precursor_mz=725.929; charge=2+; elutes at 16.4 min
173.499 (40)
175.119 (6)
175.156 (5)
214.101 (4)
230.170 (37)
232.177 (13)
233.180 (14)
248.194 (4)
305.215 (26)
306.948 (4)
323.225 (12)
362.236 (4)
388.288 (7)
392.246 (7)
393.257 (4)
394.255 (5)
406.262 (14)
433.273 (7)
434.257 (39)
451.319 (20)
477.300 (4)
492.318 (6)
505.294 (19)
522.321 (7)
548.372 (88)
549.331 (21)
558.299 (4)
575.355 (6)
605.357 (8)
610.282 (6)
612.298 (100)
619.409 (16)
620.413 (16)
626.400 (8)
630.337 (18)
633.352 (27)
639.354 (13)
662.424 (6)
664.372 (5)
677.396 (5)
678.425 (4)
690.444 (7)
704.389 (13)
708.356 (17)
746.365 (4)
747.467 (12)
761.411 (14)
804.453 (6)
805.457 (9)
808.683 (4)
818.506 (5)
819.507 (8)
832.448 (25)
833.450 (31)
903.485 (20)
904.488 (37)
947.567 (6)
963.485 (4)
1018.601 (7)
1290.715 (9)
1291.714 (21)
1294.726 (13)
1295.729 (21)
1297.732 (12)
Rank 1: [TMTpro]-EAQAGAAPK[TMTpro] (very high, 99%)
PTMs: a TMTpro tag on the N-terminus and a TMTpro tag on K9; Theoretical neutral mass: 1449.8437 Da; Matched intensity: 38%; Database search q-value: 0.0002; Protein match: Cadherin-20 (Cdh20, Q5DWV1); Position in protein: 688-696; Protein's organism: Rattus norvegicus; Residues the ladder does not order: none
Peak assignments: 451.319 (y1), 548.372 (y2), 619.409 (y3), 690.444 (y4), 747.467 (y5), 818.506 (y6), 434.257 (b1), 505.294 (b2), 633.352 (b3), 704.389 (b4), 761.411 (b5), 832.448 (b6), 903.485 (b7), 406.262 (a1), 477.300 (a2), 605.357 (a3), 804.453 (a6), 305.215 (cleaved tag)

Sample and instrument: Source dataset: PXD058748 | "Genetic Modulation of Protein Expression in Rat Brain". Source species: Rattus norvegicus. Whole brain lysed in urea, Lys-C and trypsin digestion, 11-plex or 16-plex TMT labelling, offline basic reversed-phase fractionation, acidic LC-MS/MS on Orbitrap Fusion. Sample conditions: material: whole brain. The proteins had been digested by trypsin. Fragment spectra were generated by HCD and measured on Orbitrap Fusion.